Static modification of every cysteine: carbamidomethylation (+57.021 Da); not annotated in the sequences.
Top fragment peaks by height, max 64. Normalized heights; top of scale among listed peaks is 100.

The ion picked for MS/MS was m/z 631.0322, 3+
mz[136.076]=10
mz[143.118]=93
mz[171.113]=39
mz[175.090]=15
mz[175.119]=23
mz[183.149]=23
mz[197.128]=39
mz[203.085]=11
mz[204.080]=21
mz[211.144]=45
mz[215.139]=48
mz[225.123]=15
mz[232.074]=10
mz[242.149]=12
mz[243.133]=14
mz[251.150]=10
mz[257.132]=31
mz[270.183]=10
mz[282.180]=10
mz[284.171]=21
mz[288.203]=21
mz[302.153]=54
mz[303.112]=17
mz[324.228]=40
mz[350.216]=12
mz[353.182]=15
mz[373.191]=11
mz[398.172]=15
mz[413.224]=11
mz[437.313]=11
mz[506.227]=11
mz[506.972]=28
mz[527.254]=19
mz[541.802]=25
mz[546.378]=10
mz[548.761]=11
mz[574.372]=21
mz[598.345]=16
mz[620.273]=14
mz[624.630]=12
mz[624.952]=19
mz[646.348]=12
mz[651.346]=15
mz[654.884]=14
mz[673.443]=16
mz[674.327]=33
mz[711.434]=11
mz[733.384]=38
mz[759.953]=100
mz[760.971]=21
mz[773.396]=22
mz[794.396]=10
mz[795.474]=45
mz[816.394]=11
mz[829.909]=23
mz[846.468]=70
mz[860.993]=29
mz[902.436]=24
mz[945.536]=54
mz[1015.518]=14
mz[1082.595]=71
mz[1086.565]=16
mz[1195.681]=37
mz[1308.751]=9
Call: GLMAPLILHVLSTQEIR
P(correct): 99%
PTMs: none
Calculated monoisotopic mass: 1890.0761 Da
Share of listed intensity explained: 67%
Bonds covered: 13 of 16
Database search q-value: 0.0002
Protein: Constitutive coactivator of PPAR-gamma-like protein 1 homolog (PSYICH_LOCUS257, A0A9P0G7I8)
Location: 503-519
Species: Psylliodes chrysocephalus
Measured neutral mass: 1890.075 Da
Peak annotations:
mz[136.076]=10 <n/a>
mz[143.118]=93 <a2>
mz[171.113]=39 <b2>
mz[175.090]=15 <int(MA-CO)>
mz[175.119]=23 <y1>
mz[183.149]=23 <int(PL-CO)>
mz[197.128]=39 <n/a>
mz[203.085]=11 <int(MA)>
mz[204.080]=21 <n/a>
mz[211.144]=45 <int(PL)>
mz[215.139]=48 <int(EI-CO)>
mz[225.123]=15 <int(EI-H2O)>
mz[232.074]=10 <n/a>
mz[242.149]=12 <n/a>
mz[243.133]=14 <int(EI)>
mz[251.150]=10 <int(LH)>
mz[257.132]=31 <n/a>
mz[270.183]=10 <n/a>
mz[282.180]=10 <int(APL)>
mz[284.171]=21 <n/a>
mz[288.203]=21 <y2>
mz[302.153]=54 <b3>
mz[303.112]=17 <n/a>
mz[324.228]=40 <int(PLI)>
mz[350.216]=12 <int(LHV)>
mz[353.182]=15 <n/a>
mz[373.191]=11 <b4>
mz[398.172]=15 <n/a>
mz[413.224]=11 <int(LMAP)>
mz[437.313]=11 <int(PLIL)>
mz[506.227]=11 <n/a>
mz[506.972]=28 <n/a>
mz[527.254]=19 <n/a>
mz[541.802]=25 <y9²⁺>
mz[546.378]=10 <n/a>
mz[548.761]=11 <n/a>
mz[574.372]=21 <int(PLILH)>
mz[598.345]=16 <y10²⁺>
mz[620.273]=14 <n/a>
mz[624.630]=12 <n/a>
mz[624.952]=19 <n/a>
mz[646.348]=12 <y5>
mz[651.346]=15 <n/a>
mz[654.884]=14 <y11²⁺>
mz[673.443]=16 <int(PLILHV)>
mz[674.327]=33 <n/a>
mz[711.434]=11 <y12²⁺>
mz[733.384]=38 <y6>
mz[759.953]=100 <y13²⁺>
mz[760.971]=21 <n/a>
mz[773.396]=22 <n/a>
mz[794.396]=10 <n/a>
mz[795.474]=45 <y14²⁺>
mz[816.394]=11 <n/a>
mz[829.909]=23 <n/a>
mz[846.468]=70 <y7>
mz[860.993]=29 <y15²⁺>
mz[902.436]=24 <n/a>
mz[945.536]=54 <y8>
mz[1015.518]=14 <n/a>
mz[1082.595]=71 <y9>
mz[1086.565]=16 <n/a>
mz[1195.681]=37 <y10>
mz[1308.751]=9 <n/a>

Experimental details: The sample derives from Psylliodes chrysocephalus. Sample conditions: material: whole body, adult females (pool of 4). The proteins underwent trypsin digestion. Fragmentation by HCD; spectra measured on Q Exactive.